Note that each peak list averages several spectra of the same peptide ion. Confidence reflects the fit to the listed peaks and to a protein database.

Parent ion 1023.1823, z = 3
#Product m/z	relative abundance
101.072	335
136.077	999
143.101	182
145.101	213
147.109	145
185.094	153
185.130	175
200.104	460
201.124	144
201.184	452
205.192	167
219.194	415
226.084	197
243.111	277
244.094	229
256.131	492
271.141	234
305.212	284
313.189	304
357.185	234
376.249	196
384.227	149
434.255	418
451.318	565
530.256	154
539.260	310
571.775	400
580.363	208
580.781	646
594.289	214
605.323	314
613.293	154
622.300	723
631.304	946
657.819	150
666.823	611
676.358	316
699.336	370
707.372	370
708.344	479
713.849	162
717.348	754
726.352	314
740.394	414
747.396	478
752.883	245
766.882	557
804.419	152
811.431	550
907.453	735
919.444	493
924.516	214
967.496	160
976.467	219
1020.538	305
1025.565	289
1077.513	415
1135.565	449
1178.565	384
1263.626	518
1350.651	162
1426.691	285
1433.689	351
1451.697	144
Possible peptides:
#1 [+304.2054]-EC[+57.0215]LAELDQYINQNFTLAC[+57.0215]EK[+304.2054]	0.99
Modifications: an iTRAQ 8-plex tag on the N-terminus, carbamidomethylation on C2, carbamidomethylation on C18 and an iTRAQ 8-plex tag on K20
Monoisotopic mass: 3066.5252 Da
Share of listed intensity explained: 32%
Species: Escherichia coli
Peak labels: 451.318 y1 | 580.363 y2 | 740.394 y3 | 811.431 y4 | 924.516 y5 | 1025.565 y6 | 434.255 b1 | 594.289 b2 | 707.372 b3 | 907.453 b5 | 1020.538 b6 | 1135.565 b7 | 1263.626 b8 | 1426.691 b9 | 101.072 imm(Q) | 136.077 imm(Y) | 305.212 whole tag

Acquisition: Sample: Escherichia coli. Fragmentation by HCD.